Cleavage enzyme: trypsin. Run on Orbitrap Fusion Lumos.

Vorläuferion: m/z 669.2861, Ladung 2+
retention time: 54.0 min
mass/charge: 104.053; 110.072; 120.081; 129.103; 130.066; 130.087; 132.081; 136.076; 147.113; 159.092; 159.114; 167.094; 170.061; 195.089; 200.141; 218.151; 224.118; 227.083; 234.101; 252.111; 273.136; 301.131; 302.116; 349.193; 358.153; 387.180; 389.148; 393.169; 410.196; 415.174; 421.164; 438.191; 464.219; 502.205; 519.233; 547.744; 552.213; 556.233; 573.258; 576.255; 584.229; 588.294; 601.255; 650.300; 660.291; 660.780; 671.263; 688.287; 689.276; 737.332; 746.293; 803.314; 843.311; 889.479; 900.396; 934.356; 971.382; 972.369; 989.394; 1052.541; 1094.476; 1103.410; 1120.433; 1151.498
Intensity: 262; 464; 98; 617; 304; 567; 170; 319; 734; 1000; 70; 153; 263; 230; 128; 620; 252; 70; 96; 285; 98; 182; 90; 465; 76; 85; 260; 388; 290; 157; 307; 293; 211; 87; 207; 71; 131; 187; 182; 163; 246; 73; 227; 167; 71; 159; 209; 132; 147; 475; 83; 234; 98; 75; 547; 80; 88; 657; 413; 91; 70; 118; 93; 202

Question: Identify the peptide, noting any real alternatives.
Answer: WGGHYSWDMAK (prob. 90%)

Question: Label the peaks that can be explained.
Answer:
ion	m/z
y1 +K	147.113
y2 +A	218.151
y3 +M	349.193
y4 +D	464.219
y5 +W	650.300
y6 +S	737.332
y7 +Y	900.396
y8^2 +H	519.233
y9 +G	1094.476
y9^2	547.744
y10 +G	1151.498
y10^2	576.255
b3 +WGG	301.131
b4 +H	438.191
b5 +Y	601.255
b6 +S	688.287
b8 +WD	989.394
b9 +M	1120.433
y1-18	129.103
y1-17	130.087
y2-18	200.141
b8-18	971.382
a3	273.136
a4	410.196
a5	573.258
precursor-18^2	660.291
precursor-17^2	660.780
GH-28 internal	167.094
GH internal	195.089
GGH internal	252.111
WD internal	302.116
GHY internal	358.153
SWD internal	389.148
GGHY internal	415.174
YSWD internal	552.213
imm M	104.053
imm H	110.072
imm Y	136.076
imm W	159.092

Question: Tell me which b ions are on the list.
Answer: b3, b4, b5, b6, b8 and b9.

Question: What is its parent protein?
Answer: Fibrinogen beta chain (FGB, A0A6J2DE39), residues 441 to 451.

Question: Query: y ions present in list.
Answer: y1, y2, y3, y4, y5, y6, y7, y8, y9 and y10.

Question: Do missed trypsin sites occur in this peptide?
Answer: No missed sites.